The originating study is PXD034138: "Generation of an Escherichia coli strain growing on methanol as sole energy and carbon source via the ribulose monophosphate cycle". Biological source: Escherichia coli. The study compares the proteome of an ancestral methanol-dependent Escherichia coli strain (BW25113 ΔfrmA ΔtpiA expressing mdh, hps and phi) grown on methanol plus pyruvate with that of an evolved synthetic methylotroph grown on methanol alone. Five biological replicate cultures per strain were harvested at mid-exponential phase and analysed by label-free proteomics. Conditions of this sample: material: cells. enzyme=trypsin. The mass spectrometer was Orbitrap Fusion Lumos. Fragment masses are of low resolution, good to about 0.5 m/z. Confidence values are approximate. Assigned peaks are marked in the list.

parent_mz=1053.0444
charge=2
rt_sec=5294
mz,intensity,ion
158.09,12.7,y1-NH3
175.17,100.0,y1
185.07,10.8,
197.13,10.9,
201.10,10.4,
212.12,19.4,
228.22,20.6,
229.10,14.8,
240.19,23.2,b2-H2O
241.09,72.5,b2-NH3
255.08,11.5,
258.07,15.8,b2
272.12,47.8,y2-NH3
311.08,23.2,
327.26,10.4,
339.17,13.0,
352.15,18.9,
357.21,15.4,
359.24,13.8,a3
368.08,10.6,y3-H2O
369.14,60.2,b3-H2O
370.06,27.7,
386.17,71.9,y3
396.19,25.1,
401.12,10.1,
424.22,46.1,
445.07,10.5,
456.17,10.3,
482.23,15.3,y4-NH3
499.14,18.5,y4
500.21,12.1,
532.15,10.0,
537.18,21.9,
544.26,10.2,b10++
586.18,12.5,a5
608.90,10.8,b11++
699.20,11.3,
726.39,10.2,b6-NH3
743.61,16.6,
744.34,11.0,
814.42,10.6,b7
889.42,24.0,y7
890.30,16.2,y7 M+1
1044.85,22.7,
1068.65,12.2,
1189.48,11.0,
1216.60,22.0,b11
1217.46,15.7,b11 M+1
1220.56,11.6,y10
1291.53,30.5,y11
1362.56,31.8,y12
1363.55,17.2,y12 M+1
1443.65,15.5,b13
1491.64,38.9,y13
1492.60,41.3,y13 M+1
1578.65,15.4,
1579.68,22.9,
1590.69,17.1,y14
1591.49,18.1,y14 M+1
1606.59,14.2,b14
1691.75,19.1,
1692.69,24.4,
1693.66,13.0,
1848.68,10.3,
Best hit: TREKVEAAMAELNYIPNR, very high
Modified residues: none
Chemical formula: C90H149N27O29S
Calculated mass: 2104.0735 Da
Precursor mass error: +0.3 ppm
Backbone bonds with an ion: 12 of 17
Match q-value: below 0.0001
Neutral mass: 2104.074 Da
Residues whose order the peaks leave open: T1-R2, E3-K4, M9-A10, L12-N13, P16-N17